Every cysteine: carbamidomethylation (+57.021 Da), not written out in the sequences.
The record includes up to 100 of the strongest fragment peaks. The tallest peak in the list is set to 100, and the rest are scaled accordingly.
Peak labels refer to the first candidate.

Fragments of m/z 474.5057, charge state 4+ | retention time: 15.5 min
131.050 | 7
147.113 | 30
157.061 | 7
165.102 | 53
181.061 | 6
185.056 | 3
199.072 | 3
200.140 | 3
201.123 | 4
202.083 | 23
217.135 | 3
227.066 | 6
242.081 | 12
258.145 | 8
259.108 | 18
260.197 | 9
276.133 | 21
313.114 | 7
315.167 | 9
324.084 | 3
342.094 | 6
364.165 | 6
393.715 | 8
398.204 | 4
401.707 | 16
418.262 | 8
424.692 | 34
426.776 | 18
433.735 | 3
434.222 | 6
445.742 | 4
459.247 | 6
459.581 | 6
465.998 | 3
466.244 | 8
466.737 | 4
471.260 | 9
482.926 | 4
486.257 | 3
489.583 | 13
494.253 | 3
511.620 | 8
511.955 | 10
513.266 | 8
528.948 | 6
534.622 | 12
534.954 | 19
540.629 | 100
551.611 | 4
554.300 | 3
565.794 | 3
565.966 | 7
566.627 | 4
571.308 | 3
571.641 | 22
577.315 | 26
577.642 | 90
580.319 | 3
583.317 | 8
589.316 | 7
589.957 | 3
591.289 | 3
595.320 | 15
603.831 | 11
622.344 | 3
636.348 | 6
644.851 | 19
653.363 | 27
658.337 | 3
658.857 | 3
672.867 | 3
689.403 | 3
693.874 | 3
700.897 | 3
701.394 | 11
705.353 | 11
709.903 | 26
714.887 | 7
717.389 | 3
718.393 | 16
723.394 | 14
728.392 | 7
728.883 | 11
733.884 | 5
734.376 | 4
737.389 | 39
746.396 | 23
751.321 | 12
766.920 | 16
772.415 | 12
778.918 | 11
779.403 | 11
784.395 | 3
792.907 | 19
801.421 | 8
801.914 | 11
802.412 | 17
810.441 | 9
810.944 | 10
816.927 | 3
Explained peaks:
mz,ion
147.113,y1+ +K
434.222,y4+ +TGE
554.300,y9++
603.831,y10++ +V
653.363,y11++ +V
709.903,y12++ +L
766.920,y13++ +N
511.620,y13+++
583.317,y15+++ +QS
276.133,b2+ +FQ
810.441,b14++
540.629,b14+++
258.145,y2-H2O+
315.167,y3-H2O+
595.320,y10-NH3++
644.851,y11-NH3++
700.897,y12-H2O++
701.394,y12-NH3++
259.108,b2-NH3+
801.421,b14-H2O++
801.914,b14-NH3++
511.955,y13+++ isotope
802.412,b14-NH3++ isotope
810.944,b14++ isotope
Top candidate: FQSNLVVHRRSHTGEK
Estimated confidence: 99%
PTMs: none; Formula: C81H131N29O24; Calculated monoisotopic mass: 1893.9922 Da; Intensity explained: 34%; Bonds covered: 10 of 15; Protein match: BCL11 transcription factor A (BCL11A, Q9H165); Residues: 388-403; Neutral mass: 1893.994 Da

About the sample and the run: The origin of the sample is Homo sapiens. Sample details: strain: U2OS; treatment: untreated; time: 0 h; extract: His10-SUMO-2 conjugate purification (denaturing). The proteins were cleaved with trypsin. Spectra were acquired by HCD fragmentation.